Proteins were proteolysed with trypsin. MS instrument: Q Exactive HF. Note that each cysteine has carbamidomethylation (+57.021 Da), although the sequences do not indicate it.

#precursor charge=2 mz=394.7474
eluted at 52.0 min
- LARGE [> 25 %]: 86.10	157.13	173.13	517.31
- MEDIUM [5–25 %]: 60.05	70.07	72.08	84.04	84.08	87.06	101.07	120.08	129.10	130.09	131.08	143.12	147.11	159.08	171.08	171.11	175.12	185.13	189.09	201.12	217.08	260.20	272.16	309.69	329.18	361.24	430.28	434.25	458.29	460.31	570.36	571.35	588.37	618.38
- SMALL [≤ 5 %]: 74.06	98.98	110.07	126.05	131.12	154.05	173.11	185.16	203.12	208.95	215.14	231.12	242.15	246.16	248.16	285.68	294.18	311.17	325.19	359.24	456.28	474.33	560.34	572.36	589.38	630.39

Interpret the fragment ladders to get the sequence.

With m/z 394.7474 and charge 2+, the precursor has a neutral mass of 787.480 Da.

In the y series, reading runs from the C-terminus and begins at water plus a proton (19.018):
y1 147.11: +128.09 = K
y2 260.20: +113.09 = L/I
y3 361.24: +101.04 = T
y4 460.31: +99.07 = V
y5 588.37: +128.06 = Q
End of the y ladder to MH+: 200.12 = a gap that fits L/I + S, or T + V (order open)

The b series goes from the N-terminus, and its starting value is a proton (1.007):
b2 201.12: +200.11 = a gap that fits L/I + S, or T + V (order open)
b3 329.18: +128.06 = Q

These singly charged ions give only part of the sequence: <gap 200.11>QVTLK. Each L may be isoleucine.

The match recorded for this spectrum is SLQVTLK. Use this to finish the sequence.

200.11 Da is SL, whose residues add up to 200.116.
Total: 787.480 Da calculated, 787.480 Da from the precursor.

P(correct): 0.99
Identified fragments: 60.05 is a1, 72.08 is imm V, 74.06 is imm T, 84.04 is imm Q-NH3, 84.08 is imm K-NH3, 86.10 is imm L/I, 101.07 is imm Q, 129.10 is y1-H2O, 130.09 is y1-NH3, 147.11 is y1, 173.13 is a2, 201.12 is b2, 215.14 is internal TL, 242.15 is internal LQ, 260.20 is y2, 285.68 is y5-H2O²⁺, 311.17 is b3-H2O, 329.18 is b3, 361.24 is y3, 460.31 is y4, 570.36 is y5-H2O, 571.35 is y5-NH3, 588.37 is y5